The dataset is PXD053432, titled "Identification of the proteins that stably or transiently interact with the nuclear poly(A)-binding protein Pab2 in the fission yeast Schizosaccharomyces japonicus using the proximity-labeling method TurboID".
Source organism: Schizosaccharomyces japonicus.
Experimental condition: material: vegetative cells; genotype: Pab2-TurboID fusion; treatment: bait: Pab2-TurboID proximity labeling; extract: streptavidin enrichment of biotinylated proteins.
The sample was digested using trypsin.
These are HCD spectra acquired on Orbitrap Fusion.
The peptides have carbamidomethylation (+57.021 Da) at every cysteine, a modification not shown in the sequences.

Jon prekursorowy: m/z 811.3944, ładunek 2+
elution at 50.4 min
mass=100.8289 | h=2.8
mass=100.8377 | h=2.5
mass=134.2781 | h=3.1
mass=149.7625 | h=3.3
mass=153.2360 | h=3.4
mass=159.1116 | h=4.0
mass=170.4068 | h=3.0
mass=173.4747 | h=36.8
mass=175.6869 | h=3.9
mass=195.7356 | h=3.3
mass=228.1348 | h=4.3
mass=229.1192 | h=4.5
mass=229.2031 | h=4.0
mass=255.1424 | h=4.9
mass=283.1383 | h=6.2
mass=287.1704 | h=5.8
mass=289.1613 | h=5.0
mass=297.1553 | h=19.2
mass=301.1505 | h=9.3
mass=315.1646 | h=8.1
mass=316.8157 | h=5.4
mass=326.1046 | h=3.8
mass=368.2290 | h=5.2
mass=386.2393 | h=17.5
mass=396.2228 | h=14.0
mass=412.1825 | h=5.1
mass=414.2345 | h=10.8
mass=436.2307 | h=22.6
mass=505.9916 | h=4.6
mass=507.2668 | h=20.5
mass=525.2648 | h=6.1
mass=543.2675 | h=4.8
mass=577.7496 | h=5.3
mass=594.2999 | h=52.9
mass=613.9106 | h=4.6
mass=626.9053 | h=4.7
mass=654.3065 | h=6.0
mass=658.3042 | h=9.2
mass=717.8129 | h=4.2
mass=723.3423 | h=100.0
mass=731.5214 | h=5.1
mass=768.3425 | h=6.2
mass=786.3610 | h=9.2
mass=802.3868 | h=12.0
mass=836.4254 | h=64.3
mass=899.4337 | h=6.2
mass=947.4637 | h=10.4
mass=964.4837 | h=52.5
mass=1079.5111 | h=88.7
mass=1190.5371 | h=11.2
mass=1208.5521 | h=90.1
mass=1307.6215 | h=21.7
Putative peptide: LGGSVEDQIESAFNR (confident)
Precursor mass error: -0.1 ppm | Explained intensity: 81% | Backbone bonds with an ion: 11 of 14 | Protein match: Transaldolase (tal1, B6K6D4) | Residues: 63-77
What each peak is:
b3 228.1348
internal VE 229.1192
a4 287.1704
y2 289.1613
b4-H2O 297.1553
internal GGSV 301.1505
b4 315.1646
a5 386.2393
b5-H2O 396.2228
b5 414.2345
y3 436.2307
y4 507.2668
b6-H2O 525.2648
y5 594.2999
b7 658.3042
y6 723.3423
b8 786.3610
precursor-H2O++ 802.3868
y7 836.4254
y8-NH3 947.4637
y8 964.4837
y9 1079.5111
y10-H2O 1190.5371
y10 1208.5521
y11 1307.6215